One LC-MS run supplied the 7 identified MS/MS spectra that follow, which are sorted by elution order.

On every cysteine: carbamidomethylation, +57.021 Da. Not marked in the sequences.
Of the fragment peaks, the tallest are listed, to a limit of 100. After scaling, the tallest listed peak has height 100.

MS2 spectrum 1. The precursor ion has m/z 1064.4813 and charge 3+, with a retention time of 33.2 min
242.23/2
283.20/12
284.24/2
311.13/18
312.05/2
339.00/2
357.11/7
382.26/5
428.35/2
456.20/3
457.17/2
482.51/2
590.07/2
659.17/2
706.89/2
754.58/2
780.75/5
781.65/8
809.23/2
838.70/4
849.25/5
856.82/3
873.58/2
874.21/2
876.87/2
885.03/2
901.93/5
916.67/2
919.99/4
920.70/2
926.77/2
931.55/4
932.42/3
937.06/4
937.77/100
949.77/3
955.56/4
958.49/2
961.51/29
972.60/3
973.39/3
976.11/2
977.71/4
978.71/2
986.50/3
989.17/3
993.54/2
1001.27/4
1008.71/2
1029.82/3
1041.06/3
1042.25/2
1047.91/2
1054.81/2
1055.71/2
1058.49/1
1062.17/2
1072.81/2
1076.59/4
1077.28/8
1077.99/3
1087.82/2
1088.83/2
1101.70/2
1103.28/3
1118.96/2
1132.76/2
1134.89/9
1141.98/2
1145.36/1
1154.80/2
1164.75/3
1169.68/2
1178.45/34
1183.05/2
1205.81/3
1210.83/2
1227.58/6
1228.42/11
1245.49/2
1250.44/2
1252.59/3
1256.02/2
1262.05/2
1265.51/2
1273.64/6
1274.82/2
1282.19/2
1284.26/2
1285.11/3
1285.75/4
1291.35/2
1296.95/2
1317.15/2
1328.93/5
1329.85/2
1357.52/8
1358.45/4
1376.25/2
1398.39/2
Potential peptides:
- YFAPGSDVSDAQDYDGGRQSSDIVAWASAR (very high)
Modified residues: none; Chemical formula: C137H199N39O50; Calculated monoisotopic mass: 3190.4228 Da; Organism: Caenorhabditis elegans; Residues whose order the peaks leave open: Y1-F2, G5-S6, A11-Q12, D15-R30
Assignments: 283.20 -> a_2, 311.13 -> b_2, 382.26 -> b_3, 838.70 -> y_16^2+, 919.99 -> y_17^2+, 937.77 -> y_27^3+, 961.51 -> y_28^3+, 977.71 -> y_18^2+, 1077.28 -> y_20^2+, 1134.89 -> y_21^2+, 1178.45 -> y_22^2+, 1227.58 -> y_23^2+, 1273.64 -> y_12-NH3, 1274.82 -> y_12-NH3 isotope, 1285.11 -> y_24^2+, 1357.52 -> y_26^2+

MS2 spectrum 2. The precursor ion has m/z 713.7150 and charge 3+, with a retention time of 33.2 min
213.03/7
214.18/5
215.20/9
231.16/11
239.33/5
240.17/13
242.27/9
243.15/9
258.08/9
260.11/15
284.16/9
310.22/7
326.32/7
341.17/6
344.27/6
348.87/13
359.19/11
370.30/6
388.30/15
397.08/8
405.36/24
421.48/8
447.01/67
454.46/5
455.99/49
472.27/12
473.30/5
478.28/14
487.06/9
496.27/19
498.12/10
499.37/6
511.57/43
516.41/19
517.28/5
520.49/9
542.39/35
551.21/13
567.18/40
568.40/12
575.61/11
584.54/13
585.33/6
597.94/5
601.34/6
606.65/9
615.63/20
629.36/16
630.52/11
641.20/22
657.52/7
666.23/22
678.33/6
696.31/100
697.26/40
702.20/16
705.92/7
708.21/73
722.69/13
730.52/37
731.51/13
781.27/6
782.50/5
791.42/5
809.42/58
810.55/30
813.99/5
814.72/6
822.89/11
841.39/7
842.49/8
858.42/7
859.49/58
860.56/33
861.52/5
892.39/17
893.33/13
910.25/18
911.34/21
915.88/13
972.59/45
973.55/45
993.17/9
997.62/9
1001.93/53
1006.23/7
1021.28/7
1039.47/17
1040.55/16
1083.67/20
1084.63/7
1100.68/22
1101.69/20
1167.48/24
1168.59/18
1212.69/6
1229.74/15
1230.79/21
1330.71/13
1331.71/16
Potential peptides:
- HGDSVAELTEQLETLQKLK (very high)
Modified residues: none; Chemical formula: C92H155N25O33; Calculated monoisotopic mass: 2138.1219 Da; Organism: Caenorhabditis elegans; Residues whose order the peaks leave open: G2-D3, L18-K19
Assignments: 243.15 -> y_2-NH3, 260.11 -> y_2, 284.16 -> b_6^2+, 310.22 -> b_3, 348.87 -> b_7^2+, 370.30 -> y_3-H2O, 388.30 -> y_3, 397.08 -> b_4, 405.36 -> b_8^2+, 455.99 -> b_9^2+, 496.27 -> b_5, 516.41 -> y_4, 517.28 -> y_4 isotope, 520.49 -> b_10^2+, 567.18 -> b_6, 584.54 -> b_11^2+, 615.63 -> y_10^2+, 629.36 -> y_5, 666.23 -> y_11^2+, 678.33 -> b_7-H2O, 696.31 -> b_7, 697.26 -> b_7 isotope, 722.69 -> y_12^2+, 730.52 -> y_6, 731.51 -> y_6 isotope, 791.42 -> b_8-H2O, 809.42 -> b_8, 810.55 -> b_8 isotope, 842.49 -> y_7-NH3, 859.49 -> y_7, 860.56 -> y_7 isotope, 892.39 -> b_9-H2O, 893.33 -> b_9-H2O isotope, 972.59 -> y_8, 1001.93 -> y_18^2+, 1039.47 -> b_10, 1083.67 -> y_9-NH3, 1084.63 -> y_9-NH3 isotope, 1100.68 -> y_9, 1101.69 -> y_9 isotope, 1167.48 -> b_11, 1168.59 -> b_11 isotope, 1212.69 -> y_10-NH3, 1229.74 -> y_10, 1330.71 -> y_11

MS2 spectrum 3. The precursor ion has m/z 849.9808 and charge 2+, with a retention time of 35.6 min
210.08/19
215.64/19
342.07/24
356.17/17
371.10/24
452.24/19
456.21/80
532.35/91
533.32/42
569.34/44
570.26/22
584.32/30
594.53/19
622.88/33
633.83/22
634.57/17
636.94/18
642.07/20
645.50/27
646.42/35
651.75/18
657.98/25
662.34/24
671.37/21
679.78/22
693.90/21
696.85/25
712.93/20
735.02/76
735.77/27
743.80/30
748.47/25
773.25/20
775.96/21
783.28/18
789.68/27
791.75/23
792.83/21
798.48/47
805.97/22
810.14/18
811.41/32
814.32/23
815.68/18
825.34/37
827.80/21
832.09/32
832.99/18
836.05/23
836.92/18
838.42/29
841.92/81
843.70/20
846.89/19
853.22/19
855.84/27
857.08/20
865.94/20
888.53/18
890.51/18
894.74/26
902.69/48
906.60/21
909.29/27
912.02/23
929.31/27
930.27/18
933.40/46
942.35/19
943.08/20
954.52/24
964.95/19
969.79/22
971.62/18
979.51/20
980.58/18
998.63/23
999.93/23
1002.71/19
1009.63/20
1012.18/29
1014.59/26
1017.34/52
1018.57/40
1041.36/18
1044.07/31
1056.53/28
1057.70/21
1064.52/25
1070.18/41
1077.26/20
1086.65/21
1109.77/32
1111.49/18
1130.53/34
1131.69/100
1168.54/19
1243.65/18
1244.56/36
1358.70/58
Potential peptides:
- NVQNIIDEKLPFLR (very high)
Modified residues: none; Chemical formula: C77H127N21O22; Calculated monoisotopic mass: 1697.9465 Da; Organism: Caenorhabditis elegans; Residues whose order the peaks leave open: N1-Q3, E8-K9, P11-R14
Assignments: 342.07 -> b_3, 456.21 -> b_4, 532.35 -> y_4, 533.32 -> y_4 isotope, 569.34 -> b_5, 570.26 -> b_5 isotope, 645.50 -> y_5, 841.92 -> prec-NH3^2+, 902.69 -> y_7, 1017.34 -> y_8, 1130.53 -> y_9, 1243.65 -> y_10

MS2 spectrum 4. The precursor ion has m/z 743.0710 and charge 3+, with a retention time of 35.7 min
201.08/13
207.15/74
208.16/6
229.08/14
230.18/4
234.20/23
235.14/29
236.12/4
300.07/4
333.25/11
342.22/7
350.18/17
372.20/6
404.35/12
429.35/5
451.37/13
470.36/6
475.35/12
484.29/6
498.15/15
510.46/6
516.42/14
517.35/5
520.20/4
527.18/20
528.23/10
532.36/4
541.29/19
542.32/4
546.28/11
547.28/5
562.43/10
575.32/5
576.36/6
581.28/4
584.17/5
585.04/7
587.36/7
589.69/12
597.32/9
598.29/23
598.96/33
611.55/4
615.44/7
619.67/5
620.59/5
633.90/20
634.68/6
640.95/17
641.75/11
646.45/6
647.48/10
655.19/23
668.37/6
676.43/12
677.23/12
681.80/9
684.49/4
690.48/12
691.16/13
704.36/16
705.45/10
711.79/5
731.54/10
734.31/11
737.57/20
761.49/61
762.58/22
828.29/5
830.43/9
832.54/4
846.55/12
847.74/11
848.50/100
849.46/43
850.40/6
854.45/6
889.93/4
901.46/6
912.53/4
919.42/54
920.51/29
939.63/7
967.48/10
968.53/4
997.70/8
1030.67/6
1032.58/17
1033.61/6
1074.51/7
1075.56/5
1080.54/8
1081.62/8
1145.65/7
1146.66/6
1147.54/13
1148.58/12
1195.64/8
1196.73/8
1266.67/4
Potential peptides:
- SFDTKKFLIDLASGGTAAAVSK (very high)
Modified residues: none; Chemical formula: C100H163N25O32; Calculated monoisotopic mass: 2226.1896 Da; Residues whose order the peaks leave open: S1-F2, T4-F7, S21-K22
Assignments: 207.15 -> a_2, 234.20 -> y_2, 235.14 -> b_2, 333.25 -> y_3, 350.18 -> b_3, 404.35 -> y_4, 451.37 -> y_11-H2O^2+ or b_4, 475.35 -> y_5, 541.29 -> b_9^2+, 546.28 -> y_6, 547.28 -> y_6 isotope, 598.29 -> b_10^2+, 647.48 -> y_7, 655.19 -> b_11^2+, 690.48 -> b_12^2+, 704.36 -> y_8, 734.31 -> b_13^2+, 761.49 -> y_9, 830.43 -> y_10-H2O, 848.50 -> y_10, 849.46 -> y_10 isotope, 854.45 -> b_7, 912.53 -> b_18^2+, 919.42 -> y_11, 920.51 -> y_11 isotope, 967.48 -> b_8, 968.53 -> b_8 isotope, 1032.58 -> y_12, 1033.61 -> y_12 isotope, 1147.54 -> y_13, 1195.64 -> b_10

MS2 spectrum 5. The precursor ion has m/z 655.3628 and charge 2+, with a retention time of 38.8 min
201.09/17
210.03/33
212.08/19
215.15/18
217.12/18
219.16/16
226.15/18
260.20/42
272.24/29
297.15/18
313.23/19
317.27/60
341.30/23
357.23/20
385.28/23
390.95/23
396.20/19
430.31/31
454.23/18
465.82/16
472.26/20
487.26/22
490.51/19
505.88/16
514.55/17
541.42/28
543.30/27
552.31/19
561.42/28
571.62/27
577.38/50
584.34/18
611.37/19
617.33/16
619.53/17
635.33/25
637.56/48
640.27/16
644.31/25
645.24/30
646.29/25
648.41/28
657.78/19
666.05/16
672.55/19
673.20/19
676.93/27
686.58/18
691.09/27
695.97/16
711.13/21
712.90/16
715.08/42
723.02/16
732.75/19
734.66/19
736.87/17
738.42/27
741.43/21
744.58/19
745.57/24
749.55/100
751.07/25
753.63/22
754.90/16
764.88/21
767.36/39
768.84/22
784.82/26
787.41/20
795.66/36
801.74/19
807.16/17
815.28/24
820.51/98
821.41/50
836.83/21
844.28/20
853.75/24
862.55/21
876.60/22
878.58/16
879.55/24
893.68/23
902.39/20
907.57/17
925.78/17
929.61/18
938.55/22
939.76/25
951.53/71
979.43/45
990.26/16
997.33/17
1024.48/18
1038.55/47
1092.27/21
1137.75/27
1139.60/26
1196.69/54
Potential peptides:
- LGTSMATAFLGKI (very high)
Modified residues: none; Chemical formula: C59H100N14O17S; Calculated monoisotopic mass: 1308.7112 Da; Organism: Caenorhabditis elegans; Residues whose order the peaks leave open: K12-I13
Assignments: 260.20 -> y_2, 272.24 -> b_3, 317.27 -> y_3, 430.31 -> y_4, 472.26 -> b_5-H2O, 543.30 -> b_6-H2O, 577.38 -> y_5, 644.31 -> b_7-H2O, 648.41 -> y_6, 749.55 -> y_7, 820.51 -> y_8, 821.41 -> y_8 isotope, 951.53 -> y_9, 1038.55 -> y_10, 1139.60 -> y_11, 1196.69 -> y_12

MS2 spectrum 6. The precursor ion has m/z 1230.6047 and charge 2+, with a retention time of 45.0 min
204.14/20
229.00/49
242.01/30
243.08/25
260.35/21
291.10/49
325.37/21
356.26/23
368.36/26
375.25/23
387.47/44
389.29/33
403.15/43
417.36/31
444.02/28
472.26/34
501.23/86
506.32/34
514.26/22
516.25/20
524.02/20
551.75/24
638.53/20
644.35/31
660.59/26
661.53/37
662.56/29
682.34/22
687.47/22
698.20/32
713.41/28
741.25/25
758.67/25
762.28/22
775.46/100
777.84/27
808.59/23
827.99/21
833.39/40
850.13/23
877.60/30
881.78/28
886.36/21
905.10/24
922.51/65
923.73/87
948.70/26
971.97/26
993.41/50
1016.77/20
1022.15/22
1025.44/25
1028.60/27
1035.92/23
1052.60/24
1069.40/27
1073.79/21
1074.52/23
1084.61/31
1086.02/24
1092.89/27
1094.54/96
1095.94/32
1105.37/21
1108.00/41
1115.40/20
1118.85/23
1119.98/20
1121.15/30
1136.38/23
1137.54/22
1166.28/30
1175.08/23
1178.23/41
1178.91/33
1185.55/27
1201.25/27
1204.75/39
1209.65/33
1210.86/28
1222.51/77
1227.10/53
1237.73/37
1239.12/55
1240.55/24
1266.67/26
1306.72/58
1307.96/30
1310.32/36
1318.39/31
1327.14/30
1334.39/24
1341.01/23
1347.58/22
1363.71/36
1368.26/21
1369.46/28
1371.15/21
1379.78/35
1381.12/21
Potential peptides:
- VYGTIQNFPAFQTAFNCPLGSK (very high)
Modified residues: only the fixed ones; Chemical formula: C113H166N28O32S; Calculated monoisotopic mass: 2459.1944 Da; Organism: Caenorhabditis elegans; Residues whose order the peaks leave open: V1-F11, P18-L19, G20-K22
Assignments: 291.10 -> y_3, 403.15 -> b_4-H2O, 501.23 -> y_5, 516.25 -> b_5-H2O, 661.53 -> y_6, 775.46 -> y_7, 922.51 -> y_8, 993.41 -> y_9, 1074.52 -> b_10-NH3, 1094.54 -> y_10, 1222.51 -> y_11

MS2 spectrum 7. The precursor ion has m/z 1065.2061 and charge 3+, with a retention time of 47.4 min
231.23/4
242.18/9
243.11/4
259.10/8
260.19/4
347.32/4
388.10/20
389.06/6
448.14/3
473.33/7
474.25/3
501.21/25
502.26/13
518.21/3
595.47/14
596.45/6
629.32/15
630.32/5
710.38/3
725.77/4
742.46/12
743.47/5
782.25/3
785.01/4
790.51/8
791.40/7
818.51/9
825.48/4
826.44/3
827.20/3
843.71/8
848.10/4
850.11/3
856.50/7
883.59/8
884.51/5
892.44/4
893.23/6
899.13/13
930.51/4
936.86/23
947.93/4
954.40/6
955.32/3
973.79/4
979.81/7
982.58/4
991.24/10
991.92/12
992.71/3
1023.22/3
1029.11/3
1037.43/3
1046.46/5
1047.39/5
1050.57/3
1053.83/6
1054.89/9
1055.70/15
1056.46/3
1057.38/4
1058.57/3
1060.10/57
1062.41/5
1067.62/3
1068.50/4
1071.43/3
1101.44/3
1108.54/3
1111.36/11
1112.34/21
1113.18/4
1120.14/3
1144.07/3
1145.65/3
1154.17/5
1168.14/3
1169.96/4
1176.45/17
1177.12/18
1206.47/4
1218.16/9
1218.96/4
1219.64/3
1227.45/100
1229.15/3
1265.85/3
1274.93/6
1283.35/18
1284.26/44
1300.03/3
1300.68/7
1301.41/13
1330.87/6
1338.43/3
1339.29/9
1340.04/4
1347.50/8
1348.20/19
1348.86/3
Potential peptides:
- (-17.03)-QFELQLTELQSKADEQSRQLQDFTSLK (very high)
Modified residues: cyclisation to pyroglutamate on the N-terminus; Chemical formula: C139H221N37O49; Calculated monoisotopic mass: 3192.5939 Da; Organism: Caenorhabditis elegans; Residues whose order the peaks leave open: Q1-F2, E15-Q16, S17-Q21, F23-T24, S25-K27
Assignments: 231.23 -> a_2, 242.18 -> y_2-H2O or b_2-NH3, 259.10 -> b_2, 347.32 -> y_3, 388.10 -> b_3, 389.06 -> b_3 isotope, 501.21 -> b_4, 595.47 -> y_5, 596.45 -> y_5 isotope, 629.32 -> b_5, 630.32 -> b_5 isotope, 710.38 -> y_6, 742.46 -> b_6, 743.47 -> b_6 isotope, 790.51 -> y_13^2+, 818.51 -> y_21^3+, 825.48 -> b_7-H2O, 848.10 -> y_14^2+, 883.59 -> y_15^2+, 936.86 -> b_16^2+, 991.24 -> y_17^2+, 1054.89 -> y_18^2+, 1111.36 -> y_19^2+, 1176.45 -> y_20^2+, 1283.35 -> y_22^2+, 1300.68 -> b_11, 1347.50 -> y_23^2+

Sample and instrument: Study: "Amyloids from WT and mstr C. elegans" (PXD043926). Species sampled: Caenorhabditis elegans. The study profiles the amyloid proteome of Caenorhabditis elegans, comparing wild-type (N2) worms with an mstr strain. Amyloids were enriched from young adult worms and analysed by bottom-up proteomics. Sample conditions: strain: N2; genotype: wild type; material: whole worms; time: young adult; extract: amyloid enrichment (water-recovered, NaCl-precipitated insoluble fraction). The proteins underwent trypsin digestion. How were the spectra acquired? On Orbitrap Fusion Lumos, using HCD. Fragment masses are of low resolution, good to about 0.5 m/z.